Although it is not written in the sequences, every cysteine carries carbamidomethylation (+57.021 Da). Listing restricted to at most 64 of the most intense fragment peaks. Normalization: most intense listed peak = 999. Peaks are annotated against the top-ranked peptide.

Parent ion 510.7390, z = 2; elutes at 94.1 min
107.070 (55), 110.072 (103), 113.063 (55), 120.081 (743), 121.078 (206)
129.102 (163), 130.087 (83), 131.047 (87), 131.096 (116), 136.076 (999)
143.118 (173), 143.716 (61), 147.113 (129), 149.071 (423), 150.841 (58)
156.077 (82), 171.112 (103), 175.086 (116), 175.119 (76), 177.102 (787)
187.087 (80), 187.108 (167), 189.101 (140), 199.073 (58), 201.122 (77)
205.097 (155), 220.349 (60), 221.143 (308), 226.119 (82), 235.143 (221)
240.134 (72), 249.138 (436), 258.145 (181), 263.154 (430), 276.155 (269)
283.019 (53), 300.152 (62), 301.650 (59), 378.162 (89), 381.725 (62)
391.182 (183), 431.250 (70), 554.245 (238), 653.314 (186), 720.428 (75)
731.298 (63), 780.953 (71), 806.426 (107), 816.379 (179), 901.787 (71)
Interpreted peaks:
immonium F: 120.081
y1-H2O: 129.102
y1-NH3: 130.087
immonium Y: 136.076
y1: 147.113
a2: 177.102
b2-H2O: 187.087
b2: 205.097
y2-H2O: 258.145
y2: 276.155
y3: 391.182
y4: 554.245
y5: 653.314
y6: 816.379
Assignment: GFYVYDEK
Assignment confidence: confident, 99%
Modified residues: none
Formula: C49H65N9O15
Calculated mass: 1019.4600 Da
Mass error: +3.4 ppm
Intensity explained: 49%
Bonds covered: 6 of 7
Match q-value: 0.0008
Organism: Physcomitrium patens
Order not shown by the fragments: G1-F2

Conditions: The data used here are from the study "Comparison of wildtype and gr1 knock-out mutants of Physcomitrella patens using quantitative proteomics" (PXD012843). This one is from Physcomitrium patens. Experimental condition: material: protonema; treatment: low light; mixed genotypes: wild type background (plastid roGFP2 sensor line) and gr1 knockout. The enzyme used for digestion was trypsin. Fragmentation was carried out by HCD, with Q Exactive as the instrument.